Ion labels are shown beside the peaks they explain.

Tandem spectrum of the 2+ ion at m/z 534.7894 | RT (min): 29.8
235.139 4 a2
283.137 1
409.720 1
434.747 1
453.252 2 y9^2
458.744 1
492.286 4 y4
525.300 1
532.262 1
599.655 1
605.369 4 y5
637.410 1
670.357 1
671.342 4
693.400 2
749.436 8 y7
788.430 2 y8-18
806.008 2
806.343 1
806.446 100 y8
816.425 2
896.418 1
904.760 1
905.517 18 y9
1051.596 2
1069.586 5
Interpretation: YVGGSLGIFR
Confidence: 99%
Modified residues: none
Elemental formula: C50H77N13O13
Calculated mass: 1067.5764 Da
Explained intensity: 82%
Bonds covered: 5 of 9
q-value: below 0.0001
Protein: Phosphatidylserine decarboxylase proenzyme 2 (PSD2, A0A9W4XWJ3)
Protein's organism: Periconia digitata
Precursor neutral mass: 1067.564 Da
Order not shown by the fragments: G4-S5, G7-R10

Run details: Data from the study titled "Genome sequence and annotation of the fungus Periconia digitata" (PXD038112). The analysed material came from Periconia digitata. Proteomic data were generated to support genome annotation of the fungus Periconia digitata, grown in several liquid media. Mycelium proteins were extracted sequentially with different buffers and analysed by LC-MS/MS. Conditions of this sample: strain: Y3 (CNCM I-4278); material: mycelium. Proteolytic enzyme: trypsin. Acquisition was done on timsTOF Pro.